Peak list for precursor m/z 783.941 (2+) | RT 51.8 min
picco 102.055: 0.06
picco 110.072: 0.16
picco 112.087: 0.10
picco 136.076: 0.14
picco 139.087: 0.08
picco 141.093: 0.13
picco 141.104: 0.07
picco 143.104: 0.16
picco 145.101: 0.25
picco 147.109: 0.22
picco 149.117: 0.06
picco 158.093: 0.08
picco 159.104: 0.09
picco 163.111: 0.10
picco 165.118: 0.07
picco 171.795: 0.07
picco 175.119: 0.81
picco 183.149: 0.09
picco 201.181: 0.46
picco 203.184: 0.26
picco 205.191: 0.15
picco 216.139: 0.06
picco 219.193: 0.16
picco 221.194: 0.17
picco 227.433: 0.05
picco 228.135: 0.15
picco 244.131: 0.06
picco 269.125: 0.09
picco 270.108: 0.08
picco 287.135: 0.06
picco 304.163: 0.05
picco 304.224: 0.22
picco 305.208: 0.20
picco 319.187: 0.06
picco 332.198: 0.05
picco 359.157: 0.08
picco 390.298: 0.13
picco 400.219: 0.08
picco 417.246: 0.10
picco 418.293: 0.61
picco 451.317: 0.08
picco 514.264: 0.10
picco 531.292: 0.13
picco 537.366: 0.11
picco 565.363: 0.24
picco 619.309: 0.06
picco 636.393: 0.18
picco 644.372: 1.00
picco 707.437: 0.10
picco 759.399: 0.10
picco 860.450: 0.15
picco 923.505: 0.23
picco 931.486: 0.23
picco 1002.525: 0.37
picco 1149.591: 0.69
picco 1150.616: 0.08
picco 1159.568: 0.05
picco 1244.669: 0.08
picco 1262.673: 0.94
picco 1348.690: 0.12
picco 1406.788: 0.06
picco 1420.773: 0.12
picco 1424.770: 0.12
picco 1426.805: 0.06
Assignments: 102.055: E immonium, 112.087: R-17 immonium, 158.093: y1-17, 175.119: y1, 228.135: int IN, 244.131: int AAT, 287.135: y2-17, 304.163: y2, 359.157: int AATD, 390.298: a1, 400.219: y3-17, 417.246: y3, 418.293: b1, 514.264: y4-17, 531.292: y4, 537.366: a2, 565.363: b2, 636.393: b3, 644.372: y5, 707.437: b4, 759.399: y6, 860.450: y7, 923.505: b6, 931.486: y8, 1002.525: y9, 1149.591: y10
Top hit: (+304.21)-LFAATDINLER
Confidence: 0.99
Also possible: none found
Chemical formula: C63[13C]7H115N18[15N]O21
Observed mass: 1565.867 Da

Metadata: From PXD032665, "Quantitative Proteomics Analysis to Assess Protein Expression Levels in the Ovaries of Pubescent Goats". Sample source (organism): Capra hircus. Proteolysis was carried out with trypsin. MS instrument: Q Exactive HF.